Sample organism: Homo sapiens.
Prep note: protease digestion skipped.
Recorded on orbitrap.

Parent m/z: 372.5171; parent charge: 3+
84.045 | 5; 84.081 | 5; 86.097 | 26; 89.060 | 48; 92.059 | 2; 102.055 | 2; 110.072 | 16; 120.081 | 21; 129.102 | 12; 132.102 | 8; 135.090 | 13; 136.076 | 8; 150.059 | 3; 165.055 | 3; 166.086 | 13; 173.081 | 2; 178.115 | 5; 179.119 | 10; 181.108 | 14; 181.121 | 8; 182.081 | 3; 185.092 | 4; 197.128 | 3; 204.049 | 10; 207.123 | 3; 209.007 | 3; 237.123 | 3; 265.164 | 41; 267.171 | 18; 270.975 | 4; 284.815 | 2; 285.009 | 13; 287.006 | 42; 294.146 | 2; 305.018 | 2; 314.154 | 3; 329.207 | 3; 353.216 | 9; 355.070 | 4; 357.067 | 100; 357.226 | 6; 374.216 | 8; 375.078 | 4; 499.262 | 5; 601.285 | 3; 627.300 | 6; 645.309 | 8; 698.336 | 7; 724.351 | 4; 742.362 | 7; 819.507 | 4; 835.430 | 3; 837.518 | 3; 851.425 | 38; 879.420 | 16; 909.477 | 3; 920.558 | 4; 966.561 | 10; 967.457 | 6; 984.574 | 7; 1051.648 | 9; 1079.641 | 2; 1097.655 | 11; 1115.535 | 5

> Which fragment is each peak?
166.086 (y1 +F); 237.123 (y2 +A); 645.309 (b5); 742.362 (b6 +P); 879.420 (b7 +H); 627.300 (b5-H2O); 314.154 (b5-H2O^2+); 724.351 (b6-H2O); 851.425 (a7); 1115.535 (precursor); 110.072 (immonium H); 120.081 (immonium F); 136.076 (immonium Y)

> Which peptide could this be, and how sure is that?
HRYSTPHAF
Estimated probability: 99%
Competing matches: nothing close

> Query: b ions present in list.
b5, b6 and b7.

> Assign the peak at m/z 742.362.
That's b6 at m/z 742.362, in other words the first 6 residues (HRYSTP), charge 1+.

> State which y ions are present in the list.
y1 and y2.